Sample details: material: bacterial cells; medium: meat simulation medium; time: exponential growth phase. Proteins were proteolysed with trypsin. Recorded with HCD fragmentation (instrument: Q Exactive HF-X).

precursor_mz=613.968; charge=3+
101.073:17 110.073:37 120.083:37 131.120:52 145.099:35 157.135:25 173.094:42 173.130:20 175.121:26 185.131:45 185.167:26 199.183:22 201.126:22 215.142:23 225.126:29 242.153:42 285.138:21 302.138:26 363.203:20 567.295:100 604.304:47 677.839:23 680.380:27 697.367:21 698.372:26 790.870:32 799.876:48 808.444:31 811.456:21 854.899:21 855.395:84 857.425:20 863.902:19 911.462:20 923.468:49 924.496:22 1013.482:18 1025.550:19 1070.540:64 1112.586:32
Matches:
1. IQEDFHFDQIGFSTR, probability 0.99
Mods: none | Elemental formula: C83H118N22O26 | Monoisotopic mass: 1838.8588 Da | Intensity explained: 59% | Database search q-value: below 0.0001 | Protein match: Accessory Sec system protein Asp2 (asp2, A0AB35FYP7) | Location: 110-124 | Species: Leuconostoc gelidum | Neutral mass: 1838.882 Da | Order not fixed by the main ion series: E3-D4, G11-F12, S13-T14
Explained peaks:
ion	m/z
imm(Q)	101.07
imm(H)	110.07
imm(F)	120.08
y1	175.12
b2-NH3	225.13
b2	242.15
internal FH	285.14
y3	363.20
y5	567.30
y10^2	604.30
y11^2	677.84
y6	680.38
y13-H2O^2	790.87
y13^2	799.88
y7	808.44
y14-H2O^2	854.90
y14-NH3^2	855.40
y14^2	863.90
y8	923.47
y9	1070.54